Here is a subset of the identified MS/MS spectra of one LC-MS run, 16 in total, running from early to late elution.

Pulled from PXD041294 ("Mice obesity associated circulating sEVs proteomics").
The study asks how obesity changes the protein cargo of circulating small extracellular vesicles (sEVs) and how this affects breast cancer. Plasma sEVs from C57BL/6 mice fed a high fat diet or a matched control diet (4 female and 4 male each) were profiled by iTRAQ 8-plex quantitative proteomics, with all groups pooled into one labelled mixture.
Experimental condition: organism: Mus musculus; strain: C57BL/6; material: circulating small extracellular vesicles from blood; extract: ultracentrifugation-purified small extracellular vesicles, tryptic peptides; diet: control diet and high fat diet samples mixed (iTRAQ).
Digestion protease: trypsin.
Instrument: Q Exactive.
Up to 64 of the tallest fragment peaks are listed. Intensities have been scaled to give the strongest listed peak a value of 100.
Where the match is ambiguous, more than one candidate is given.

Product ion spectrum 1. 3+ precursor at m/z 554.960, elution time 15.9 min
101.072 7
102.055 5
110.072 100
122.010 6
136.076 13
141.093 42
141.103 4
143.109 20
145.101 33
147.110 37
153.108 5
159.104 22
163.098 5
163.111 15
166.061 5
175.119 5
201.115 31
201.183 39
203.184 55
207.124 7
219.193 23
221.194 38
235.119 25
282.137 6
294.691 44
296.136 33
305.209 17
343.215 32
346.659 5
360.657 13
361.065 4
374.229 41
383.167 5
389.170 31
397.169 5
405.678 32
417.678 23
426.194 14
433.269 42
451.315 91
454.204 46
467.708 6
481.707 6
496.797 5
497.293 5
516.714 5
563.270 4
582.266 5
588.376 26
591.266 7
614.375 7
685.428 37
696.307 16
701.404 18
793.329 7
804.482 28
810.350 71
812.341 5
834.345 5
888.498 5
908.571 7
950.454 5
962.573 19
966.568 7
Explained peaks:
| m/z | ion |
|---|---|
| 101.07 | imm(Q) |
| 110.07 | imm(H) |
| 294.69 | y2 2+ |
| 305.21 | whole tag |
| 343.22 | y3 2+ |
| 433.27 | b1 |
| 451.32 | y1 |
| 582.27 | b2 |
| 588.38 | y2 |
| 685.43 | y3 |
| 696.31 | b3 |
| 793.33 | b4-NH3 |
| 810.35 | b4 |
Proposed sequence: [+304.2054]-QC[+45.9877]NNPAPHK[+304.2054]
Confidence: fairly confident

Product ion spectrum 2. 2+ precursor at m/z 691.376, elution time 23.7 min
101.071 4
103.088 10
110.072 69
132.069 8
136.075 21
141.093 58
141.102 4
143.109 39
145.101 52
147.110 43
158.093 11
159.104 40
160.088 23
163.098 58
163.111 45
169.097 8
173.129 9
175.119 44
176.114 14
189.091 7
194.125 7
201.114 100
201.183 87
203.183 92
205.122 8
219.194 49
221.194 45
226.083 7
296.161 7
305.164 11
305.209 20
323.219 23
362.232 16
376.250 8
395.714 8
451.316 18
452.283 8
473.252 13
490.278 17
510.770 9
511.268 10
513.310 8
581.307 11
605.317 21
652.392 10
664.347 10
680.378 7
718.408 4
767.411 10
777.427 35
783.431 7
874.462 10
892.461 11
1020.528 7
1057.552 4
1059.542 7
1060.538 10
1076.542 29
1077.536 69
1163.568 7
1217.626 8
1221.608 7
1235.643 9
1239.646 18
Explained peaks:
| m/z | ion |
|---|---|
| 101.07 | imm(Q) |
| 158.09 | y1-NH3 |
| 175.12 | y1 |
| 305.16 | y2-NH3 |
| 362.23 | b1 |
| 473.25 | y4-NH3 |
| 490.28 | y4 |
| 605.32 | b3 |
| 664.35 | y6 |
| 718.41 | b4 |
| 777.43 | y7 |
| 874.46 | b6-H2O |
| 892.46 | b6 |
| 1020.53 | y9 |
| 1060.54 | b8 |
Proposed sequence: (itraq8)-GQDLSSPAFR
Confidence: confident
Modified residues: an iTRAQ 8-plex tag on the N-terminus | Share of listed intensity explained: 15%

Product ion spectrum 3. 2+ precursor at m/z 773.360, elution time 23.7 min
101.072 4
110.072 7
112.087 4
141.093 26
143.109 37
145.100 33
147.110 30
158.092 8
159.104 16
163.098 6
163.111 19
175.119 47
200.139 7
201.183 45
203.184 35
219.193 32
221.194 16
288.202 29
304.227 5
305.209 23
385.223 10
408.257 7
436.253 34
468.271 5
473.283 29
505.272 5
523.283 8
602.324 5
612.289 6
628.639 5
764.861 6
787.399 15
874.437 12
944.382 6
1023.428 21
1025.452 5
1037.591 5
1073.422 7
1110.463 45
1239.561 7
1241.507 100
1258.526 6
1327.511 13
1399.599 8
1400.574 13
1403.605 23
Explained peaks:
| m/z | ion |
|---|---|
| 101.07 | imm(Q) |
| 112.09 | imm(R-NH3) |
| 158.09 | y1-NH3 |
| 175.12 | y1 |
| 288.20 | y2 |
| 385.22 | y3-NH3 |
| 408.26 | a1 |
| 436.25 | b1 |
| 473.28 | y4 |
| 505.27 | b2-H2O |
| 523.28 | b2 |
| 602.32 | y5 |
| 764.86 | precursor-NH3 2+ |
| 787.40 | y7 |
| 874.44 | y8 |
| 944.38 | b6 |
| 1023.43 | y9 |
| 1073.42 | b7 |
| 1110.46 | y10 |
| 1241.51 | b9-NH3 |
| 1258.53 | b9 |
Proposed sequence: [+304.2054]-MSC[+45.9877]SGQEANLR
Confidence: fairly confident

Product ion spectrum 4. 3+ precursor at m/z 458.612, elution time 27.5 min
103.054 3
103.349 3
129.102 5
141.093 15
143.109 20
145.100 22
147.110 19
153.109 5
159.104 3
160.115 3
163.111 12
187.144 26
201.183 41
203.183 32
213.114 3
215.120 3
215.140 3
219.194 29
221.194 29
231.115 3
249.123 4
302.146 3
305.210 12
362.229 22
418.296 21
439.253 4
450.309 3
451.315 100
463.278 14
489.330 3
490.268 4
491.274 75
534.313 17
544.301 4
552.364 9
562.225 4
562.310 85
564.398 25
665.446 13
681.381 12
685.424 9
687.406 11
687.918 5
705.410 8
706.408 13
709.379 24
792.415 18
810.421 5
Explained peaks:
| m/z | ion |
|---|---|
| 187.14 | int TL-CO |
| 215.14 | int TL |
| 249.12 | int FT |
| 305.21 | whole tag |
| 362.23 | b1 |
| 451.32 | y1 |
| 463.28 | a2 |
| 491.27 | b2 |
| 534.31 | a3 |
| 544.30 | b3-H2O |
| 562.31 | b3 |
| 564.40 | y2 |
| 665.45 | y3 |
| 681.38 | a4 |
| 709.38 | b4 |
| 792.42 | b5-H2O |
| 810.42 | b5 |
Proposed sequence: (itraq8)-GEAFTLK(itraq8)
Confidence: confident
Modified residues: an iTRAQ 8-plex tag on the N-terminus and an iTRAQ 8-plex tag on K7 | Share of listed intensity explained: 57%

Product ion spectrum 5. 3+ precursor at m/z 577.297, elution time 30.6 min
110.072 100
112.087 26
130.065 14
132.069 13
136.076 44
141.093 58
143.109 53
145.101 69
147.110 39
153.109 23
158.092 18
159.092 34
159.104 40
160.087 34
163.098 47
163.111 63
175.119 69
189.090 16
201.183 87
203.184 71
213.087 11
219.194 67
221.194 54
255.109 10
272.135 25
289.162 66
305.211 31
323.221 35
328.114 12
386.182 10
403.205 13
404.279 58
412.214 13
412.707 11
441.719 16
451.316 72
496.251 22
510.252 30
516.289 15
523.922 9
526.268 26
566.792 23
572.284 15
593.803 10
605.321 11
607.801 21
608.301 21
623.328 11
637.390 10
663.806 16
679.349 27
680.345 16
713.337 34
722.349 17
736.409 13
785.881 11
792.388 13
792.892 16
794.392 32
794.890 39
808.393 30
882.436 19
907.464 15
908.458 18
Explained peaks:
| m/z | ion |
|---|---|
| 112.09 | imm(R-NH3) |
| 136.08 | imm(Y) |
| 158.09 | y1-NH3 |
| 175.12 | y1 |
| 272.14 | y2-NH3 |
| 289.16 | y2 |
| 305.21 | whole tag |
| 386.18 | y3-NH3 |
| 403.21 | y3 |
| 404.28 | b1 |
| 412.21 | b4 2+ |
| 516.29 | y4 |
| 526.27 | b6 2+ |
| 607.80 | b7 2+ |
| 608.30 | b7 2+ isotope |
| 663.81 | y10 2+ |
| 679.35 | y5 |
| 808.39 | y6 |
| 907.46 | y7 |
Proposed sequence: [+304.2054]-VC[+45.9877]NRVEYLNNR
Confidence: fairly confident

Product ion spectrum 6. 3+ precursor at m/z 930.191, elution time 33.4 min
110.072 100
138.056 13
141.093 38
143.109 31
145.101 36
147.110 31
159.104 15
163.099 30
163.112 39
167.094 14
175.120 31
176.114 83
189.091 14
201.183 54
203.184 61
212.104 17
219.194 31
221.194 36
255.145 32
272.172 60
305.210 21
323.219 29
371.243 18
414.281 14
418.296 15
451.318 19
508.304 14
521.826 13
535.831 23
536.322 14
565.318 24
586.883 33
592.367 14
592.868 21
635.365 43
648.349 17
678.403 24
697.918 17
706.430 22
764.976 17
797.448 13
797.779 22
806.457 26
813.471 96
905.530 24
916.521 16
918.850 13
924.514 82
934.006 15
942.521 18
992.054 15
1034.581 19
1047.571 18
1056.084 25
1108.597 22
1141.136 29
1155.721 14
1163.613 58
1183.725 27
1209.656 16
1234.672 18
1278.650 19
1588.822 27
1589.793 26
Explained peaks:
| m/z | ion |
|---|---|
| 110.07 | imm(H) |
| 175.12 | y1 |
| 212.10 | int PN |
| 255.15 | y2-NH3 |
| 272.17 | y2 |
| 305.21 | whole tag |
| 371.24 | y3 |
| 414.28 | b4 2+ |
| 418.30 | b1 |
| 508.30 | y4 |
| 535.83 | b6-NH3 2+ |
| 565.32 | y5 |
| 592.37 | b7-NH3 2+ |
| 678.40 | y6 |
| 697.92 | b9-NH3 2+ |
| 706.43 | b9 2+ |
| 806.46 | y7 |
| 813.47 | b11 2+ |
| 905.53 | y8 |
| 924.51 | precursor-NH3 3+ |
| 934.01 | b13-NH3 2+ |
| 942.52 | b13 2+ |
| 992.05 | b14 2+ |
| 1034.58 | y9 |
| 1047.57 | b15-NH3 2+ |
| 1056.08 | b15 2+ |
| 1141.14 | b17 2+ |
| 1163.61 | y10 |
| 1183.73 | b7-NH3 |
| 1209.66 | b18 2+ |
| 1278.65 | y11 |
| 1588.82 | y14 |
Proposed sequence: (itraq8)-LRPRPYLPNVDEEVQIGHVPR
Confidence: confident
Modified residues: an iTRAQ 8-plex tag on the N-terminus | Share of listed intensity explained: 52%

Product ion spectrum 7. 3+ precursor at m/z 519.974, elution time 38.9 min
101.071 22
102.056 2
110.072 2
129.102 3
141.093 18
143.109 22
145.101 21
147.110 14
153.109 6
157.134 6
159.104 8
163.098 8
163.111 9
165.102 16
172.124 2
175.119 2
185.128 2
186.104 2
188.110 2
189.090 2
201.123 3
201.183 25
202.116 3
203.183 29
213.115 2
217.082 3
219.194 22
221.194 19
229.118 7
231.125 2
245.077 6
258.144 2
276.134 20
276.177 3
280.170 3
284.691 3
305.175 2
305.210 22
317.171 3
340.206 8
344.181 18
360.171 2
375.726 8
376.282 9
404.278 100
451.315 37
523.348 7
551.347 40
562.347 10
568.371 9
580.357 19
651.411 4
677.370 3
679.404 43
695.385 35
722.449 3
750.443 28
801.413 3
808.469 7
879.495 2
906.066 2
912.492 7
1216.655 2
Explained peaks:
| m/z | ion |
|---|---|
| 101.07 | imm(Q) |
| 102.06 | imm(E) |
| 157.13 | int AL-CO |
| 185.13 | int AL |
| 201.12 | int LD-CO |
| 217.08 | int DE-CO |
| 229.12 | int LD |
| 245.08 | int DE |
| 276.13 | int FQ |
| 305.21 | whole tag |
| 376.28 | a1 |
| 404.28 | b1 |
| 451.32 | y1 |
| 523.35 | a2 |
| 551.35 | b2 |
| 562.35 | y2-H2O |
| 580.36 | y2 |
| 651.41 | a3 |
| 677.37 | y3-H2O |
| 679.40 | b3 |
| 695.39 | y3 |
| 722.45 | a4 |
| 750.44 | b4 |
| 808.47 | y4 |
| 879.50 | y5 |
Proposed sequence: (itraq8)-VFQALDEK(itraq8)
Confidence: confident
Modified residues: an iTRAQ 8-plex tag on the N-terminus and an iTRAQ 8-plex tag on K8 | Share of listed intensity explained: 58%

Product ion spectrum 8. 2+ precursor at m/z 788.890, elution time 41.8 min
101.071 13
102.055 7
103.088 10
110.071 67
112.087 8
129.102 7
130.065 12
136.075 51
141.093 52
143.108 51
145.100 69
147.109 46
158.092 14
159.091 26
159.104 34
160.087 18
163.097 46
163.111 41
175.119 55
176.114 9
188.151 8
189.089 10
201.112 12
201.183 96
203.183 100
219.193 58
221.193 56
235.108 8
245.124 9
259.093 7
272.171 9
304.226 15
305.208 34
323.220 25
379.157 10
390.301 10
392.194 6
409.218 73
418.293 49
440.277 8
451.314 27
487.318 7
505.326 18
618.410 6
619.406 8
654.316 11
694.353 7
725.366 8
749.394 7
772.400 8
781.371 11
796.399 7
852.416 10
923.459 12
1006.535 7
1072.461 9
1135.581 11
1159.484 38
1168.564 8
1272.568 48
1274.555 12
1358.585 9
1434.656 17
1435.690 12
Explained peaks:
| m/z | ion |
|---|---|
| 112.09 | imm(R-NH3) |
| 158.09 | y1-NH3 |
| 175.12 | y1 |
| 245.12 | y2-NH3 |
| 390.30 | a1 |
| 392.19 | y3-NH3 |
| 409.22 | y3 |
| 418.29 | b1 |
| 487.32 | b2-H2O |
| 505.33 | b2 |
| 654.32 | b3 |
| 694.35 | y6 |
| 725.37 | b4 |
| 781.37 | y7 |
| 796.40 | b5 |
| 852.42 | y8 |
| 923.46 | y9 |
| 1072.46 | y10 |
| 1159.48 | y11 |
| 1168.56 | b9 |
Proposed sequence: [+304.2054]-LSC[+45.9877]AASGIDFSR
Confidence: fairly confident

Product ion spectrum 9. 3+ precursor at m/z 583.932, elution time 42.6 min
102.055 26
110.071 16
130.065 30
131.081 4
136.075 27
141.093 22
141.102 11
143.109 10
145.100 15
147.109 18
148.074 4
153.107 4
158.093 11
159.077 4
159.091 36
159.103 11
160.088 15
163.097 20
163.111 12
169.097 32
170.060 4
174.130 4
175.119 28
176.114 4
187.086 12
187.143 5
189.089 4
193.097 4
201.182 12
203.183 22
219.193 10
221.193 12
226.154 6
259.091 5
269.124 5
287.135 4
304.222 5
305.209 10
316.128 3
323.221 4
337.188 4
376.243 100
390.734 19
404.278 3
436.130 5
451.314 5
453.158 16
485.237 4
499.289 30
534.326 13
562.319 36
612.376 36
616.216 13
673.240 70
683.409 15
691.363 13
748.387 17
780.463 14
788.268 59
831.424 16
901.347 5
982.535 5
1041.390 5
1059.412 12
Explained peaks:
| m/z | ion |
|---|---|
| 102.06 | imm(E) |
| 131.08 | int GT-CO |
| 136.08 | imm(Y) |
| 158.09 | y1-NH3 |
| 159.08 | int GT |
| 159.09 | imm(W) |
| 175.12 | y1 |
| 287.14 | y2-NH3 |
| 305.21 | whole tag |
| 316.13 | int WE |
| 376.24 | b1 |
| 436.13 | y3-NH3 |
| 453.16 | y3 |
| 534.33 | a2 |
| 562.32 | b2 |
| 616.22 | y4 |
| 673.24 | y5 |
| 691.36 | b3 |
| 748.39 | b4 |
| 788.27 | y6 |
| 831.42 | b5-H2O |
| 901.35 | y7 |
| 1041.39 | y9-H2O |
| 1059.41 | y9 |
Proposed sequence: [+304.2054]-AWEGTLDGYC[+45.9877]ER
Confidence: fairly confident

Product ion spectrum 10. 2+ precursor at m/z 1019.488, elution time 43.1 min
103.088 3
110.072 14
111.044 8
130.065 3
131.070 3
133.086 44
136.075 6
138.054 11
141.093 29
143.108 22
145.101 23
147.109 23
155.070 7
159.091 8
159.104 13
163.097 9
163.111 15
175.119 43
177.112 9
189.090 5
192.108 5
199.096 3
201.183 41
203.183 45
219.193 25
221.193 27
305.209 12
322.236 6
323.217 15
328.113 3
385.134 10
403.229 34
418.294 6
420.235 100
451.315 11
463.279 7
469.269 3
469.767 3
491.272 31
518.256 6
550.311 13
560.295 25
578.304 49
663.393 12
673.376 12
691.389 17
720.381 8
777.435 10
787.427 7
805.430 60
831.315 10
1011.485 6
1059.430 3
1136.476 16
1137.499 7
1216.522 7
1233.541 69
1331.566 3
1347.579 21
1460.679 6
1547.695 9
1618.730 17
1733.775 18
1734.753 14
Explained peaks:
| m/z | ion |
|---|---|
| 175.12 | y1 |
| 305.21 | whole tag |
| 403.23 | y3 |
| 420.24 | b1 |
| 463.28 | a2 |
| 491.27 | b2 |
| 518.26 | y4 |
| 550.31 | a3 |
| 560.30 | b3-H2O |
| 578.30 | b3 |
| 663.39 | a4 |
| 673.38 | b4-H2O |
| 691.39 | b4 |
| 777.44 | a5 |
| 787.43 | b5-H2O |
| 805.43 | b5 |
| 1136.48 | y9 |
| 1216.52 | y10-NH3 |
| 1233.54 | y10 |
| 1347.58 | y11 |
| 1460.68 | y12 |
| 1547.70 | y13 |
| 1618.73 | y14 |
Proposed sequence: [+304.2054]-DASINPPMC[+45.9877]LQDVER
Confidence: fairly confident

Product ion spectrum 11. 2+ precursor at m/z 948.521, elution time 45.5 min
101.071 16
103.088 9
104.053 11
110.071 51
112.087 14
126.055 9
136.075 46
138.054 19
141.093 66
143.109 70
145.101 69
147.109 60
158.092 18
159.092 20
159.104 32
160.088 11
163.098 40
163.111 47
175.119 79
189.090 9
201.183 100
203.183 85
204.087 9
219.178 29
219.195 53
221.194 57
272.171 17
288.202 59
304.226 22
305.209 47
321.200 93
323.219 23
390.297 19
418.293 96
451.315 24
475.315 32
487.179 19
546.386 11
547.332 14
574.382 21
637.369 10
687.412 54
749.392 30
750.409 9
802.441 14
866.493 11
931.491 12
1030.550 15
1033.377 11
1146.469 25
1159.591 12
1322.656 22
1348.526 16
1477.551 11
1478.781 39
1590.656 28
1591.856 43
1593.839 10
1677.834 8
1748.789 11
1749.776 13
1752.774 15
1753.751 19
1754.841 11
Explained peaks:
| m/z | ion |
|---|---|
| 101.07 | imm(Q) |
| 112.09 | imm(R-NH3) |
| 136.08 | imm(Y) |
| 158.09 | y1-NH3 |
| 175.12 | y1 |
| 390.30 | a1 |
| 418.29 | b1 |
| 475.32 | b2 |
| 546.39 | a3 |
| 574.38 | b3 |
| 687.41 | y6 |
| 802.44 | y7 |
| 866.49 | b5 |
| 931.49 | y8 |
| 1030.55 | y9 |
| 1159.59 | y10 |
| 1322.66 | y11 |
Proposed sequence: (itraq8)-LGVYEVEDQLTAVR
Confidence: confident
Modified residues: an iTRAQ 8-plex tag on the N-terminus | Share of listed intensity explained: 25%

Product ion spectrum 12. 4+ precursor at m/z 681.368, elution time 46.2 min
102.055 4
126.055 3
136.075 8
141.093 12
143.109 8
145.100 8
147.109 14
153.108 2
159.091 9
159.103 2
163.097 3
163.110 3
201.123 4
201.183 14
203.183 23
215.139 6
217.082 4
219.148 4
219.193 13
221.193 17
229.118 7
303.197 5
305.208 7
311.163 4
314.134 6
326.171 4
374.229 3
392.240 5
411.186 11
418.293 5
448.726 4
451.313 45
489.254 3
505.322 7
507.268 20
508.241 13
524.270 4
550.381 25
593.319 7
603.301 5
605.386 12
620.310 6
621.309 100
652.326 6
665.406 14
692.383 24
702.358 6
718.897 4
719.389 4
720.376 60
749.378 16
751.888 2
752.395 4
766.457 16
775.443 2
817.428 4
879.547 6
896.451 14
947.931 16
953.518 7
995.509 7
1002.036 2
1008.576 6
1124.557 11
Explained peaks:
| m/z | ion |
|---|---|
| 102.06 | imm(E) |
| 201.12 | int DL-CO |
| 215.14 | int LT |
| 217.08 | int TD |
| 229.12 | int DL |
| 305.21 | whole tag |
| 314.13 | int PTD |
| 392.24 | b1 |
| 411.19 | int PPTD |
| 451.31 | y1 |
| 489.25 | b2-H2O |
| 507.27 | b2 |
| 524.27 | int PPTDL |
| 550.38 | y2 |
| 593.32 | a3 |
| 603.30 | b3-H2O |
| 621.31 | b3 |
| 652.33 | int PPTDLQ |
| 665.41 | y3 |
| 692.38 | a4 |
| 702.36 | b4-H2O |
| 720.38 | b4 |
| 766.46 | y4 |
| 817.43 | b5 |
| 879.55 | y5 |
| 953.52 | y14 2+ |
| 1002.04 | y15 2+ |
| 1008.58 | y6 |
Proposed sequence: (itraq8)-SDNVPPPTDLQFVELTDVK(itraq8)
Confidence: fairly confident
Modified residues: an iTRAQ 8-plex tag on the N-terminus and an iTRAQ 8-plex tag on K19 | Share of listed intensity explained: 59%

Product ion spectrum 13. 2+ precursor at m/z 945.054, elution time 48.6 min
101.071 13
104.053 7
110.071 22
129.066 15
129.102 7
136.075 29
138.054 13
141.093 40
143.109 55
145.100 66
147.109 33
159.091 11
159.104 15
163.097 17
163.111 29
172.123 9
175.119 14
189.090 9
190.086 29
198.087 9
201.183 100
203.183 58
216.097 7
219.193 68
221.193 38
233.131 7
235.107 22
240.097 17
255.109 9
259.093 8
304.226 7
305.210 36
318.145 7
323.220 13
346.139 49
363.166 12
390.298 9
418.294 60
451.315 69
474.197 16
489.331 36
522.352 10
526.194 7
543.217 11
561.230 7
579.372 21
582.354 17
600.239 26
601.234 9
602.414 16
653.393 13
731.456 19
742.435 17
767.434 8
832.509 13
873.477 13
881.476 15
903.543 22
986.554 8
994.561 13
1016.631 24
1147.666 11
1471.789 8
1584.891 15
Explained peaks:
| m/z | ion |
|---|---|
| 104.05 | imm(M) |
| 136.08 | imm(Y) |
| 305.21 | whole tag |
| 390.30 | a1 |
| 418.29 | b1 |
| 451.32 | y1 |
| 489.33 | b2 |
| 522.35 | y2 |
| 579.37 | y3 |
| 602.41 | b3 |
| 731.46 | b4 |
| 742.44 | y4 |
| 832.51 | b5 |
| 873.48 | y5 |
| 903.54 | b6 |
| 986.55 | y6 |
| 1016.63 | b7 |
| 1147.67 | b8 |
Proposed sequence: (itraq8)-LALETALMYGAK(itraq8)
Confidence: confident
Modified residues: an iTRAQ 8-plex tag on the N-terminus and an iTRAQ 8-plex tag on K12 | Share of listed intensity explained: 30%

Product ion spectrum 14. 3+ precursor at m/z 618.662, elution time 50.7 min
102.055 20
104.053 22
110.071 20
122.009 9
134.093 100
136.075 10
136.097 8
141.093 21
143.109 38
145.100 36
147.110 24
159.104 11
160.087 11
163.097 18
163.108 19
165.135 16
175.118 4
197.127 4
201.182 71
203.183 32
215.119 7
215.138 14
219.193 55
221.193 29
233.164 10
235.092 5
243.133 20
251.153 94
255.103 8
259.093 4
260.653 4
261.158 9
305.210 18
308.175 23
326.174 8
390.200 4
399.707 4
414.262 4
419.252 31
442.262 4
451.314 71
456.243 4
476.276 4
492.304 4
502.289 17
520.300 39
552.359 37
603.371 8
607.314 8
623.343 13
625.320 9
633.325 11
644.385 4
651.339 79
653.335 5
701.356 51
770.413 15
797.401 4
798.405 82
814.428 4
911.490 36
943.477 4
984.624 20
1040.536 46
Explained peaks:
| m/z | ion |
|---|---|
| 102.06 | imm(E) |
| 104.05 | imm(M) |
| 305.21 | whole tag |
| 390.20 | int FLE |
| 419.25 | b1 |
| 451.31 | y1 |
| 492.30 | a2 |
| 502.29 | b2-H2O |
| 520.30 | b2 |
| 552.36 | y2 |
| 623.34 | a3 |
| 633.33 | b3-H2O |
| 651.34 | b3 |
| 701.36 | y3 |
| 770.41 | a4 |
| 798.41 | b4 |
| 911.49 | b5 |
| 943.48 | y5 |
| 1040.54 | b6 |
Proposed sequence: [+304.2054]-NTMFLEIC[+45.9877]TK[+304.2054]
Confidence: fairly confident

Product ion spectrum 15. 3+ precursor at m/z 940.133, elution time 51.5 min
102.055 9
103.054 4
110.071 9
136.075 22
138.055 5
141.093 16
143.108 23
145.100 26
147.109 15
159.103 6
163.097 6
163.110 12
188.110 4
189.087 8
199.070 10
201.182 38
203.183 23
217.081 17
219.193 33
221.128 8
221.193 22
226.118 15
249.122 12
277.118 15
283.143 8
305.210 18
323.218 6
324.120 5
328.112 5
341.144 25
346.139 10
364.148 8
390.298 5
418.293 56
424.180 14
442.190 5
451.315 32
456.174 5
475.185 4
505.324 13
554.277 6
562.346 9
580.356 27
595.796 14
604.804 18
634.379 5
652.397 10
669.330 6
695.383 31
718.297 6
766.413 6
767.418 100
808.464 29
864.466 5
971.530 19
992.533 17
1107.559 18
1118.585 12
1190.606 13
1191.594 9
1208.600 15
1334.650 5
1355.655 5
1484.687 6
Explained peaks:
| m/z | ion |
|---|---|
| 102.06 | imm(E) |
| 136.08 | imm(Y) |
| 189.09 | int DT-CO |
| 199.07 | int DT-H2O |
| 217.08 | int DT |
| 221.13 | int TF-CO |
| 226.12 | int PQ |
| 249.12 | int TF |
| 277.12 | int FE |
| 305.21 | whole tag |
| 341.14 | int DPQ |
| 346.14 | int DTF-H2O |
| 364.15 | int DTF |
| 390.30 | a1 |
| 418.29 | b1 |
| 442.19 | int PQDT |
| 451.32 | y1 |
| 505.32 | b2 |
| 562.35 | y2-H2O |
| 580.36 | y2 |
| 634.38 | b3-H2O |
| 652.40 | b3 |
| 695.38 | y3 |
| 718.30 | int PQDTFE |
| 767.42 | b4 |
| 808.46 | y4 |
| 864.47 | b5 |
| 971.53 | y5 |
| 992.53 | b6 |
| 1107.56 | b7 |
| 1118.59 | y6 |
| 1208.60 | b8 |
| 1355.66 | b9 |
Proposed sequence: (itraq8)-ISFDPQDTFESEFYLDEK(itraq8)
Confidence: confident
Modified residues: an iTRAQ 8-plex tag on the N-terminus and an iTRAQ 8-plex tag on K18 | Share of listed intensity explained: 61%

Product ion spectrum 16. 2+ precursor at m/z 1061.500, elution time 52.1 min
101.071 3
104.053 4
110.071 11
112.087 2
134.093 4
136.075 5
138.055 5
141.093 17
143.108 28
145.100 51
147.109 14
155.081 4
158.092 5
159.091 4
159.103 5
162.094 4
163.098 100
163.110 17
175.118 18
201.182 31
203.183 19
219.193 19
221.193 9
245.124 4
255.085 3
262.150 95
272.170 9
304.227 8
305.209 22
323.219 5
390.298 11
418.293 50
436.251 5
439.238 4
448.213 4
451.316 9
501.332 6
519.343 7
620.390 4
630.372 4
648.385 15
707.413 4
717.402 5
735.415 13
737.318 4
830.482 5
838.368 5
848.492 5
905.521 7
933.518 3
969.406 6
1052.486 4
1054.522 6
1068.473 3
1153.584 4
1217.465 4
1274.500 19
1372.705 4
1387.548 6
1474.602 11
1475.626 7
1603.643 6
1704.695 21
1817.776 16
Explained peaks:
| m/z | ion |
|---|---|
| 104.05 | imm(M) |
| 112.09 | imm(R-NH3) |
| 158.09 | y1-NH3 |
| 175.12 | y1 |
| 245.12 | y2-NH3 |
| 262.15 | y2 |
| 305.21 | whole tag |
| 390.30 | a1 |
| 418.29 | b1 |
| 448.21 | y4 |
| 501.33 | b2-H2O |
| 519.34 | b2 |
| 620.39 | a3 |
| 630.37 | b3-H2O |
| 648.39 | b3 |
| 717.40 | b4-H2O |
| 735.42 | b4 |
| 737.32 | y7 |
| 830.48 | b5-H2O |
| 838.37 | y8 |
| 848.49 | b5 |
| 905.52 | b6 |
| 969.41 | y9 |
| 1052.49 | precursor-H2O 2+ |
| 1054.52 | b7 |
| 1068.47 | y10 |
| 1153.58 | b8 |
| 1217.47 | y11 |
| 1274.50 | y12 |
| 1474.60 | y14 |
| 1603.64 | y15 |
| 1704.70 | y16 |
Proposed sequence: [+304.2054]-ITESIGC[+45.9877]VMTGMTADSR
Confidence: fairly confident